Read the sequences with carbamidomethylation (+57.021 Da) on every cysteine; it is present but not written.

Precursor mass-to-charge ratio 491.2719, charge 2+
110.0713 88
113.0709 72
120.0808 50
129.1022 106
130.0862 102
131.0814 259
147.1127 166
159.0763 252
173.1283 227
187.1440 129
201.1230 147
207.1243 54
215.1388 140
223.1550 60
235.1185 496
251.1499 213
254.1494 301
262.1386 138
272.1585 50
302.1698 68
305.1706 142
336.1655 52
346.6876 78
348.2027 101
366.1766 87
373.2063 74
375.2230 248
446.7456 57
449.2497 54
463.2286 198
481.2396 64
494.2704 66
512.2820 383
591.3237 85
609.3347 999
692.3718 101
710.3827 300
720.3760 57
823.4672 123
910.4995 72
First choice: ASLTPHLDK
Confidence in the match: almost certain, 99%
Mods: none
Monoisotopic mass: 980.5291 Da
Mass error: +0.2 ppm
Share of listed intensity explained: 96%
Bonds covered: 8 of 8
Specificity: one end was not made by the enzyme
What each peak is: 147.1127 [y1+] | 262.1386 [y2+] | 375.2230 [y3+] | 512.2820 [y4+] | 609.3347 [y5+] | 305.1706 [y5++] | 710.3827 [y6+] | 823.4672 [y7+] | 910.4995 [y8+] | 159.0763 [b2+] | 272.1585 [b3+] | 373.2063 [b4+] | 129.1022 [y1-H2O+] | 130.0862 [y1-NH3+] | 494.2704 [y4-H2O+] | 591.3237 [y5-H2O+] | 692.3718 [y6-H2O+] | 346.6876 [y6-H2O++] | 446.7456 [y8-H2O++] | 254.1494 [b3-H2O+] | 131.0814 [a2+] | 173.1283 [internal-SL-CO] | 187.1440 [internal-LT-CO] | 201.1230 [internal-SL] | 207.1243 [internal-PH-CO] | 215.1388 [internal-LT] | 223.1550 [internal-HL-CO] | 235.1185 [internal-PH] | 251.1499 [internal-HL] | 302.1698 [internal-SLT] | 336.1655 [internal-TPH] | 348.2027 [internal-PHL] | 366.1766 [internal-HLD] | 449.2497 [internal-LTPH] | 463.2286 [internal-PHLD] | 110.0713 [imm. H]

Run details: Protein digestion was performed with trypsin. MS instrument: Q Exactive | fragmentation: HCD.